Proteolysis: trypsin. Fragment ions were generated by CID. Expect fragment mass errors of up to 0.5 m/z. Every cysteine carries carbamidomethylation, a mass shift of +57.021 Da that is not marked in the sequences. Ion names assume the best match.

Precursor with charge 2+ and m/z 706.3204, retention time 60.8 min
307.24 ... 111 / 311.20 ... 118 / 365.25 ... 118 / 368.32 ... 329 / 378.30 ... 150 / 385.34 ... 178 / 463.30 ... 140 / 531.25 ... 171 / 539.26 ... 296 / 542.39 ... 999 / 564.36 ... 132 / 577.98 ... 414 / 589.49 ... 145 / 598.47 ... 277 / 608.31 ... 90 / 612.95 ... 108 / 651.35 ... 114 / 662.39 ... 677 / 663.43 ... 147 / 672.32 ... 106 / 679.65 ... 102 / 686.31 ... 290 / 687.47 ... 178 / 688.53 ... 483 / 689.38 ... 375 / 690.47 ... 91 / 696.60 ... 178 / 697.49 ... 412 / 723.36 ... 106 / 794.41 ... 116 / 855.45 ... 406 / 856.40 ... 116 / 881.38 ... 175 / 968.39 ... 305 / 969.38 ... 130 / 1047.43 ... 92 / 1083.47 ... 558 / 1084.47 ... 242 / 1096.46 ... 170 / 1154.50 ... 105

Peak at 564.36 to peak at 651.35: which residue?
They sit 86.99 apart, and that matches serine (S) (residue mass 87.03).

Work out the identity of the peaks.
307.24 (y_2), 378.30 (y_3), 564.36 (y_5), 651.35 (y_6), 855.45 (y_8), 1083.47 (y_10), 542.39 (y_10²⁺), 1154.50 (y_11), 577.98 (y_11²⁺), 311.20 (b_3-H2O), 539.26 (b_5-H2O), 686.31 (b_6-H2O), 697.49 (parent-H2O²⁺), 856.40 (y_8 isotope), 1084.47 (y_10 isotope)

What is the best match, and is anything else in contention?
EQAPMFGSSVACK
Estimated confidence: almost certain

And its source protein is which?
2-hydroxyacyl-CoA lyase 2 (CGI_10016018, K1QG61), residues 563 to 575 (other genes whose proteins hold it: 1).

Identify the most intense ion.
m/z: 542.39 | Ion: y_10²⁺ | Description: the last 10 residues (PMFGSSVACK), charge 2+

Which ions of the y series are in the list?
y2, y3, y5, y6, y8, y10 and y11.